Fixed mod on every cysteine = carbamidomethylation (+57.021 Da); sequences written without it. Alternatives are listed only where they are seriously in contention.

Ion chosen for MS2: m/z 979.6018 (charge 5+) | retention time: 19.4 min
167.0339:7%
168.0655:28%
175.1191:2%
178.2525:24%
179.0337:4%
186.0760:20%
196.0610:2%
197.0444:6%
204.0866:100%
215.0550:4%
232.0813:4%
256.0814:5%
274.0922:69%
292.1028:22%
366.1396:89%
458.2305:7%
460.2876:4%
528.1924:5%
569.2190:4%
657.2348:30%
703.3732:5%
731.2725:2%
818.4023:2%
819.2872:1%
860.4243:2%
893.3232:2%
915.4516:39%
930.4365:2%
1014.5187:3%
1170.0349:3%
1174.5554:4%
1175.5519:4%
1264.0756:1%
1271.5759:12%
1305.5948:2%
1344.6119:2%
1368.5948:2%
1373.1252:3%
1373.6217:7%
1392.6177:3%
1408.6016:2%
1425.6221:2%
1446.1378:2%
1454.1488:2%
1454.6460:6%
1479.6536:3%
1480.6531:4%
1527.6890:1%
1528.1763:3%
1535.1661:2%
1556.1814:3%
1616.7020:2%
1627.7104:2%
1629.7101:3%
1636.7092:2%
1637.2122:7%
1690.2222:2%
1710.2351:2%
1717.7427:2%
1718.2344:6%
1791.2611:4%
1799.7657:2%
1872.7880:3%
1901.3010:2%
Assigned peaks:
175.1191,y1 +R
460.2876,y4 +TAI
703.3732,y6 +QD
818.4023,y7 +D
915.4516,y8 +P
458.2305,y8 2+
1014.5187,y9 +V
1174.5554,y10 +C
1305.5948,y11 +M
1392.6177,y12 +S
1479.6536,y13 +S
860.4243,b8
1636.7092,b15
930.4365,b9-NH3
168.0655,oxonium HexNAc-2H2O
186.0760,oxonium HexNAc-H2O
204.0866,oxonium HexNAc
274.0922,oxonium NeuAc-H2O
292.1028,oxonium NeuAc
366.1396,oxonium HexHexNAc
528.1924,oxonium Hex2HexNAc
657.2348,oxonium HexHexNAcNeuAc
1170.0349,Y0 2+
1271.5759,Y1 2+
1344.6119,Y1+Fuc 2+
1373.1252,Y2 2+
1446.1378,Y2+Fuc 2+
1454.1488,Y3 2+
1535.1661,Y4 2+
1175.5519,y10 13C
1373.6217,Y2 2+ 13C
1454.6460,Y3 2+ 13C
1480.6531,y13 13C
Ranked matches:
- GLTFQQN[Glycan:HexNAc5Hex5Fuc1NeuAc2]ASSMCVPDQDTAIR picked at isotope +1 | 0.90
Molecular formula: C194H314N36O105S2 | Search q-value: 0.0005 | Residues whose order the peaks leave open: G1-A8, Q16-D17, T18-I20

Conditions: Material from Homo sapiens was analysed. Sample details: material: blood plasma IgG; clinical group: healthy control. The protease here was trypsin. Spectra from Orbitrap Fusion Lumos, fragmentation method HCD.